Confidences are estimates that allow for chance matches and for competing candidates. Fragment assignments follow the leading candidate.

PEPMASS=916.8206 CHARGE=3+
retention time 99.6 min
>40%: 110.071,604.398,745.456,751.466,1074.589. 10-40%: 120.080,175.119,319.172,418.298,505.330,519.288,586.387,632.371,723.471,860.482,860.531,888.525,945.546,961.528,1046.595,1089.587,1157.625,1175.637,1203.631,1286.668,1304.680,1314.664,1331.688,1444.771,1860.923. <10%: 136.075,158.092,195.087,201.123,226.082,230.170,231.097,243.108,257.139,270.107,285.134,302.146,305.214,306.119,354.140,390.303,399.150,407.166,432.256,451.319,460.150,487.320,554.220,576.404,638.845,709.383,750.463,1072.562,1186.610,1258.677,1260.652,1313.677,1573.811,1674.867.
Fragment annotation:
| m/z | ion |
|---|---|
| 110.071 | immonium H |
| 120.080 | immonium F |
| 158.092 | y1-NH3 |
| 175.119 | y1 |
| 195.087 | internal HG |
| 201.123 | internal LS |
| 231.097 | internal ET |
| 243.108 | internal QN |
| 257.139 | internal FH-CO |
| 285.134 | internal FH |
| 302.146 | y3-NH3 |
| 305.214 | tag ion |
| 319.172 | y3 |
| 390.303 | a1 |
| 418.298 | b1 |
| 432.256 | y4 |
| 487.320 | b2-H2O |
| 505.330 | b2 |
| 519.288 | y5 |
| 576.404 | a3 |
| 586.387 | b3-H2O |
| 604.398 | b3 |
| 632.371 | y6 |
| 709.383 | b10²⁺ |
| 723.471 | a4 |
| 745.456 | y7 |
| 751.466 | b4 |
| 860.482 | y8 |
| 860.531 | a5 |
| 888.525 | b5 |
| 945.546 | b6 |
| 961.528 | y9 |
| 1046.595 | a7 |
| 1072.562 | y10-NH3 |
| 1074.589 | b7 |
| 1089.587 | y10 |
| 1157.625 | b8-H2O |
| 1175.637 | b8 |
| 1186.610 | y11-NH3 |
| 1203.631 | y11 |
| 1286.668 | b9-H2O |
| 1304.680 | b9 |
| 1313.677 | y12-H2O |
| 1314.664 | y12-NH3 |
| 1331.688 | y12 |
| 1444.771 | y13 |
| 1573.811 | y14 |
| 1674.867 | y15 |
| 1860.923 | y17 |
Candidates:
#1 [TMTpro]-LSVFHGETEIQNQTDLLSLSGR: almost certain, 99%
PTMs: a TMTpro tag on the N-terminus | Calculated monoisotopic mass: 2747.4415 Da | Precursor error: -0.5 ppm | Matched intensity: 93% | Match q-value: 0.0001 | Protein match: Isoleucine--tRNA ligase, cytoplasmic (Iars1, Q8BU30) | Residues: 1129-1150 | Residues whose order the peaks leave open: S20-G21

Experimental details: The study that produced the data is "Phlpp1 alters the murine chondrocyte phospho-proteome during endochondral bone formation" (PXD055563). Derived from Mus musculus. The proteins were cleaved with trypsin. MS instrument: Orbitrap Fusion Lumos.